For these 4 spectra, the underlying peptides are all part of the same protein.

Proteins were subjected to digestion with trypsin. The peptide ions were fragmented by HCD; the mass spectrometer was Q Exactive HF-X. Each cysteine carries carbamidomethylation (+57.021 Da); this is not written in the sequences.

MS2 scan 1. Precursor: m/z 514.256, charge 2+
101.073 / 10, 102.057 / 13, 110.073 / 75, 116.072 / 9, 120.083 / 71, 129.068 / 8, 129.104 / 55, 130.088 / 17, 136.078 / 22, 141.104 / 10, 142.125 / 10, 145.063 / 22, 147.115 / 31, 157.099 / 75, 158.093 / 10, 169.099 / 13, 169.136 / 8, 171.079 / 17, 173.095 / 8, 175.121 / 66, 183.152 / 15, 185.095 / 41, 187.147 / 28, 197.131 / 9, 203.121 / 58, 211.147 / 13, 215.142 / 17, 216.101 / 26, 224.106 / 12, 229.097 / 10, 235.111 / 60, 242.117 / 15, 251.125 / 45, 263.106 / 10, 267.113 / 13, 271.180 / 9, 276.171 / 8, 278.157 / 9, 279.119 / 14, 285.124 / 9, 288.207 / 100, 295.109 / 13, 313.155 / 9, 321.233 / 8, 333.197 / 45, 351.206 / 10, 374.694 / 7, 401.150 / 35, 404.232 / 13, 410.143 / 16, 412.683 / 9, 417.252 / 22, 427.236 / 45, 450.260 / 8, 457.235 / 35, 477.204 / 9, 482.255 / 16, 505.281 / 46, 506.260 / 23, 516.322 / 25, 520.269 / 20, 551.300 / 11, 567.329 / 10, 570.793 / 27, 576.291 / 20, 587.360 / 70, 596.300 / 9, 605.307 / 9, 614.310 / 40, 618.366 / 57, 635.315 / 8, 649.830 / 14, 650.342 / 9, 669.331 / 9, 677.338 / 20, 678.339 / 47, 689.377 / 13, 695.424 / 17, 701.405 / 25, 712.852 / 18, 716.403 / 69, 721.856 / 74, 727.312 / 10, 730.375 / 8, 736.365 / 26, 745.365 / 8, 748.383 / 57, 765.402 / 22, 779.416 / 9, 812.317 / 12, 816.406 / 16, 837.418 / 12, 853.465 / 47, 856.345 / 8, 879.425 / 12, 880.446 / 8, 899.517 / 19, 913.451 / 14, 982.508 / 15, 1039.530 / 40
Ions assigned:
- Q immonium, 101.073
- F immonium, 120.083
- y1-NH3, 158.093
- y1, 175.121
- a2, 235.111
- b2, 263.106
- y2, 276.171
- y6-NH3²⁺, 374.694
- y3, 404.232
- b3, 410.143
- p-CH4SO²⁺, 482.255
- y4, 505.281
- y5, 618.366
- y6-CH4SO, 701.405
- y6-NH3, 748.383
- y6, 765.402
Proposed peptides:
  DFM(ox)LTQTR (almost certain, 99%)

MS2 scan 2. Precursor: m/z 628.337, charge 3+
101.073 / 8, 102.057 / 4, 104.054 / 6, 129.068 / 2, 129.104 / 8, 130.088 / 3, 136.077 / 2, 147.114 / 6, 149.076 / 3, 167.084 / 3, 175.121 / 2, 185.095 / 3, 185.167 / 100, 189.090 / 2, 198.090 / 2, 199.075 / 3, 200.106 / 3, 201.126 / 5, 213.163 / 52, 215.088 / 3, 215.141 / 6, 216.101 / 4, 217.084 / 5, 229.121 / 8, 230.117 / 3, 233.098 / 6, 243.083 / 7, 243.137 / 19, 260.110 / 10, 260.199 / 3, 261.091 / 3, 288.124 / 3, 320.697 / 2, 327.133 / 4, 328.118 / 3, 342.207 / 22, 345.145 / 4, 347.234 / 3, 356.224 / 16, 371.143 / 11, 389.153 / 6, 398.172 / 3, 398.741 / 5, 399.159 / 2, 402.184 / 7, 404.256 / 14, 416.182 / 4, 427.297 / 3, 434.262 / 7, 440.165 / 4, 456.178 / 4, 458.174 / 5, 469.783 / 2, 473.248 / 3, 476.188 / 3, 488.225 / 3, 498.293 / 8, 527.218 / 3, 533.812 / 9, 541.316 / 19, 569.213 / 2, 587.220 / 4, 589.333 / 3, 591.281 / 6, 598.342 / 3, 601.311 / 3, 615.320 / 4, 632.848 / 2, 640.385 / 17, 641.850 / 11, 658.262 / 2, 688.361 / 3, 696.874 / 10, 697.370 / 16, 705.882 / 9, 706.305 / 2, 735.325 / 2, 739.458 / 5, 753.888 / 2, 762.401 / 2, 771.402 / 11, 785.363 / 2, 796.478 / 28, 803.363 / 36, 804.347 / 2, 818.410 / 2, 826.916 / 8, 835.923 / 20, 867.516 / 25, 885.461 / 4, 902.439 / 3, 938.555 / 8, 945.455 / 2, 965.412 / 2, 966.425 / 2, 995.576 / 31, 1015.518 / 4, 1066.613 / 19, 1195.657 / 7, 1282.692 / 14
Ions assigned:
- Q immonium, 101.073
- E immonium, 102.057
- M immonium, 104.054
- int(AG), 129.068
- y1-H2O, 129.104
- y1-NH3, 130.088
- y1, 147.114
- a2, 185.167
- int(SE-CO), 189.090
- int(QS-H2O), 198.090
- int(SE-H2O), 199.075
- int(AGA), 200.106
- int(SL), 201.126
- b2, 213.163
- int(QS), 216.101
- int(SE), 217.084
- int(VE), 229.121
- int(MQ), 260.110
- y2, 260.199
- int(SEA), 288.124
- y6²⁺, 320.697
- int(QSE-H2O), 327.133
- b3, 342.207
- int(QSE), 345.145
- y3, 347.234
- int(EMQ-H2O), 371.143
- int(EMQ), 389.153
- y8²⁺, 398.741
- y4, 404.256
- int(QSEA), 416.182
- y9²⁺, 434.262
- y10²⁺, 469.783
- b4, 473.248
- int(EMQS), 476.188
- int(VEMQ), 488.225
- y11²⁺, 498.293
- y12²⁺, 533.812
- y5, 541.316
- y13-H2O²⁺, 589.333
- b5, 601.311
- y14-H2O²⁺, 632.848
- y6, 640.385
- y14²⁺, 641.850
- y15-H2O²⁺, 696.874
- y15-NH3²⁺, 697.370
- y15²⁺, 705.882
- y7, 739.458
- y16-H2O²⁺, 762.401
- y16²⁺, 771.402
- y8, 796.478
- y17-H2O²⁺, 826.916
- y17²⁺, 835.923
- y9, 867.516
- y18²⁺, 885.461
- y10, 938.555
- b9, 945.455
- y11, 995.576
- y12, 1066.613
- y13, 1195.657
- y14, 1282.692
Proposed peptides:
  IVEMQSEAGAAGVVHGSLK (almost certain, 99%)

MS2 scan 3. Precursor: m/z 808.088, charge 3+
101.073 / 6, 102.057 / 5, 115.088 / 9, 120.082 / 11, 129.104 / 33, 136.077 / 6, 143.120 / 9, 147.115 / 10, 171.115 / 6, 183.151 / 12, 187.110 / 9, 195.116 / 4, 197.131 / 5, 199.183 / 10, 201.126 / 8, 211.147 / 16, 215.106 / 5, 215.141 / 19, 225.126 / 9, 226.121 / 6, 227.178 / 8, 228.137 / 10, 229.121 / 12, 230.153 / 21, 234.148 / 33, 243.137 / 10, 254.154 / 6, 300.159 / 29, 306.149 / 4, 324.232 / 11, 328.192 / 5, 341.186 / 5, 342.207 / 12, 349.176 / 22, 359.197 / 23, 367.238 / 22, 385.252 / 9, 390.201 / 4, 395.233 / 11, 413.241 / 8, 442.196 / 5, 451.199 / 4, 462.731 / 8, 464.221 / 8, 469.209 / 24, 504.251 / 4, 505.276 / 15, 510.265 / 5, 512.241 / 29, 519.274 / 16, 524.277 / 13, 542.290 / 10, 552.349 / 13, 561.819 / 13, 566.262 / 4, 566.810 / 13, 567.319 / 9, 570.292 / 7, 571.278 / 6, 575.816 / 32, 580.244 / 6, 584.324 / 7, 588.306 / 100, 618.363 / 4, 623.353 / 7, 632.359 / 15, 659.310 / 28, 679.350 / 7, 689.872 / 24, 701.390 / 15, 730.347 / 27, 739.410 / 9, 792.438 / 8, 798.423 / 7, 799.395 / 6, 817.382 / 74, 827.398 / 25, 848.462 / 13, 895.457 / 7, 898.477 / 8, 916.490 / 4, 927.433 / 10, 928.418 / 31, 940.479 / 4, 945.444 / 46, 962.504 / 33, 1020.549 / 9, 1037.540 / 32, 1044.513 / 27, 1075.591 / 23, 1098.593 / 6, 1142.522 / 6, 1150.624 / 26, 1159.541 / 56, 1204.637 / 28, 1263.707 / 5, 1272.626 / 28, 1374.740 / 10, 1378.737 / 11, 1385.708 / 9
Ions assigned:
- Q immonium, 101.073
- E immonium, 102.057
- F immonium, 120.082
- y1-H2O, 129.104
- Y immonium, 136.077
- y1, 147.115
- int(PL-CO), 183.151
- int(DV-CO), 187.110
- int(LL-CO), 199.183
- int(LD-CO), 201.126
- int(PL), 211.147
- int(DV), 215.106
- int(PGA), 226.121
- int(LL), 227.178
- int(VQ), 228.137
- int(LD), 229.121
- b2, 230.153
- y2, 234.148
- int(SAF), 306.149
- int(PLL), 324.232
- int(LDV), 328.192
- b3-H2O, 341.186
- int(LLD), 342.207
- y3, 349.176
- b3, 359.197
- b10²⁺, 462.731
- y8-H2O²⁺, 464.221
- int(PGAGGE), 469.209
- b11-H2O²⁺, 510.265
- y4, 512.241
- b11²⁺, 519.274
- int(PLLLD), 552.349
- b12-H2O²⁺, 566.810
- b12²⁺, 575.816
- b13-H2O²⁺, 623.353
- b13²⁺, 632.359
- y5, 659.310
- b14²⁺, 689.872
- y6, 730.347
- b15²⁺, 739.410
- y14²⁺, 798.423
- y7, 817.382
- b9, 827.398
- y8-H2O, 927.433
- y8-NH3, 928.418
- y8, 945.444
- b11, 1037.540
- y9, 1044.513
- y10-NH3, 1142.522
- b12, 1150.624
- y10, 1159.541
- b13, 1263.707
- y11, 1272.626
- b14, 1378.737
- y12, 1385.708
Proposed peptides:
  TKEPGAGGEPLLLDVQSAFYDSK (almost certain, 99%)
Looks chimeric with: ELGIEINFIPTNEK (2+), giving b2 243.137, b3 300.159, y3 390.201, b5 542.290, y5 588.306, y6 701.390, y7 848.462, b8 916.490, y8 962.504, y9 1075.591, y10 1204.637, y12 1374.740

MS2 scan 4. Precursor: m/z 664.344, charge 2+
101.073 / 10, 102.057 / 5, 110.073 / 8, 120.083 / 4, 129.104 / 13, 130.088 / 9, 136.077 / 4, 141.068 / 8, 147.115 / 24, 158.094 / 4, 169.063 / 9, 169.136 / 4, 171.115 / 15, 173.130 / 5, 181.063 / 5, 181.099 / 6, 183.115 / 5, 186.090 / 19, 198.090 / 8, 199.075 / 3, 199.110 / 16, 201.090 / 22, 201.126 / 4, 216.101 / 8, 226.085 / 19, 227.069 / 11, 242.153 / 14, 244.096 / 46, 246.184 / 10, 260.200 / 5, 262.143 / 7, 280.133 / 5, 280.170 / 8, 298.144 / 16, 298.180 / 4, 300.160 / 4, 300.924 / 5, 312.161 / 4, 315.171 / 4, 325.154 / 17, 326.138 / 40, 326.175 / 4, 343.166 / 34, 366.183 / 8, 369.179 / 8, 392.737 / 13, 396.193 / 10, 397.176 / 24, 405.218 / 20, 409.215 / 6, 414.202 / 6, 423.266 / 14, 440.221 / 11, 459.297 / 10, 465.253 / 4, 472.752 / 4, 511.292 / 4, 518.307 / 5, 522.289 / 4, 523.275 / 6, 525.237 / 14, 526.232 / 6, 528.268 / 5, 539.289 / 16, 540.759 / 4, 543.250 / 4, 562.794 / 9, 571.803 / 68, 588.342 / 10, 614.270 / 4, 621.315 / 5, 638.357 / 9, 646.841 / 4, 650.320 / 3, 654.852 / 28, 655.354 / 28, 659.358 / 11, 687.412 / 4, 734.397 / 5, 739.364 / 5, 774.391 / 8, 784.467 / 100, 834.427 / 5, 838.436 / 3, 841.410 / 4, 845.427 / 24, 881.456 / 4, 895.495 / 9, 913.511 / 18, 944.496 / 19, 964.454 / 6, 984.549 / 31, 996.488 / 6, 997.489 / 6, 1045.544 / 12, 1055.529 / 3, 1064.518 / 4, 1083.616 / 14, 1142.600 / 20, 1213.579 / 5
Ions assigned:
- H immonium, 110.073
- F immonium, 120.083
- y1-H2O, 129.104
- y1-NH3, 130.088
- y1, 147.115
- a2, 158.094
- b2-NH3, 169.063
- b2, 186.090
- y2, 262.143
- int(PTV-H2O), 280.170
- int(PTV), 298.180
- b4-H2O, 366.183
- y3, 409.215
- b5-H2O, 465.253
- y8²⁺, 472.752
- y9²⁺, 523.275
- y10-H2O²⁺, 562.794
- y10²⁺, 571.803
- y5, 659.358
- y6, 774.391
- y7, 845.427
- y8, 944.496
- y9, 1045.544
- y10, 1142.600
Proposed peptides:
  ANPTVADHLFDK (almost certain, 99%)
Looks chimeric with: QDVAEPVENVVK (2+), giving b2 244.096, y2 246.184, b3 343.166, b4 414.202, y4 459.297, b5 543.250, y5 588.342, y6 687.412, y7 784.467, y8 913.511, y9 984.549, y10 1083.616

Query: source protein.
Pyruvate:ferredoxin (Flavodoxin) oxidoreductase (nifJ, A0AAW9JV02, Carnobacterium maltaromaticum).

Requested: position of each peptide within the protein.
IVEMQSEAGAAGVVHGSLK (57-75), TKEPGAGGEPLLLDVQSAFYDSK (329-351), DFMLTQTR (1131-1138), ANPTVADHLFDK (1145-1156).

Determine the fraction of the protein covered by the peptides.
62 of 1185 amino acid residues (5%).